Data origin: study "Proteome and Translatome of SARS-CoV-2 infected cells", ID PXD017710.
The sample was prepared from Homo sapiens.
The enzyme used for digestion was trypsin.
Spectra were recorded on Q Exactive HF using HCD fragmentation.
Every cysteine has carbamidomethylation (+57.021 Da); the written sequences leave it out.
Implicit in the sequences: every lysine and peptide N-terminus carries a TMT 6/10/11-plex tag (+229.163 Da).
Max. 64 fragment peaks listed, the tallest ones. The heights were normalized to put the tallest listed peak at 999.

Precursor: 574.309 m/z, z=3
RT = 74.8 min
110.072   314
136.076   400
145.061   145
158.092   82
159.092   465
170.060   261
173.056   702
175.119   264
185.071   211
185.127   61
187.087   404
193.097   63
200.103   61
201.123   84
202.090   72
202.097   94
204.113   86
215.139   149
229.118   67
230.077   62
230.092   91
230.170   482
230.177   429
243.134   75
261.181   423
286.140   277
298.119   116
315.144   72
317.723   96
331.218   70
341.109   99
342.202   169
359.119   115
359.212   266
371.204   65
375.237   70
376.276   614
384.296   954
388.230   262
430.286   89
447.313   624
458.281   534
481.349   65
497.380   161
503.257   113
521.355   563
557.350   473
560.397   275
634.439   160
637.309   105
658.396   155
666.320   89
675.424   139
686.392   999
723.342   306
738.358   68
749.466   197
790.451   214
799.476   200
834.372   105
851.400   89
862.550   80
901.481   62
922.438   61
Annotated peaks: 136.076 -> imm(Y), 158.092 -> y1-NH3, 175.119 -> y1, 230.170 -> intact tag, 331.218 -> a1, 342.202 -> int. VEL, 359.212 -> b1, 371.204 -> y3-NH3, 388.230 -> y3, 430.286 -> a2, 458.281 -> b2, 503.257 -> y4, 557.350 -> b3, 658.396 -> a4, 666.320 -> y5, 686.392 -> b4, 723.342 -> y6, 799.476 -> b5, 834.372 -> y7-NH3, 851.400 -> y7, 922.438 -> y8
Match: EVVELAQGYDNVR
Confidence: 0.99
Modifications: only the fixed ones | Molecular formula: C72[13C]4H122N19[15N]O25 | Intensity explained: 36% | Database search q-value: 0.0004 | From protein: Xylosyltransferase 2 (XYLT2, Q9H1B5) | Protein positions: 276-288 | Residues whose order the peaks leave open: N11-V12